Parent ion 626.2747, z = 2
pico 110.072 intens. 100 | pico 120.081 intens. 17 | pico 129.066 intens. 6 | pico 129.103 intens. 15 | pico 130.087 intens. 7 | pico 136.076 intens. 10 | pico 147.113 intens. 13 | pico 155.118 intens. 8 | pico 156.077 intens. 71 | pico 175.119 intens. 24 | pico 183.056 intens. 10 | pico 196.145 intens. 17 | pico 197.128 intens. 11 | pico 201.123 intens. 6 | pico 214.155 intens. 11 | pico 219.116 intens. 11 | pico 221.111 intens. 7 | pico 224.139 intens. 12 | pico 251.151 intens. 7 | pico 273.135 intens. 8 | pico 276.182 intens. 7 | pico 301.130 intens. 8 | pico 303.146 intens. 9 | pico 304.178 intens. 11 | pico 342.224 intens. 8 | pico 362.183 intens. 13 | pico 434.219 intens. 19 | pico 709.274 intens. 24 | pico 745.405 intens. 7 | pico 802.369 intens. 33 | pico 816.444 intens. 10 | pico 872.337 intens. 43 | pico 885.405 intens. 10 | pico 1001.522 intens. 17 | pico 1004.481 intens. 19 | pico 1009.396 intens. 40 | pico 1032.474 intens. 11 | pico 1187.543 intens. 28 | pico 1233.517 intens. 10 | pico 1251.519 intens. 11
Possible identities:
1. RNESVTDM[Oxidation]FH, 60%
2. other, 40%
Fragment assignments:
- 156.077: y1
- 303.146: y2
- 802.369: b7
- 885.405: b8-CH4SO
- 1032.474: b9-CH4SO
- 110.072: Imm-H
- 120.081: Imm-F

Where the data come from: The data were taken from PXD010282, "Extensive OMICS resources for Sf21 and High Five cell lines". Species listed for the study: Spodoptera frugiperda and Trichoplusia ni. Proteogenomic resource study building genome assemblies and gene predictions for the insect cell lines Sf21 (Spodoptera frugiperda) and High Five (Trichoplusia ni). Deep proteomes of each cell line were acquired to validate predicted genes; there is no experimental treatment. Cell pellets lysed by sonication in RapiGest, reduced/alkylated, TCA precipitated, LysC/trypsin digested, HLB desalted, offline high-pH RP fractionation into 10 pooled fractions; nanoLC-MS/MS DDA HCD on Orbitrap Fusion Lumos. Sample details: strain: Sf21; material: cells; extract: tryptic peptides, high pH reversed-phase prefractionated; method: MaxQuant Andromeda peak list, HCD FTMS. Digested with trypsin. Processing: isotope clusters collapsed and converted to charge 1; other peaks left as measured.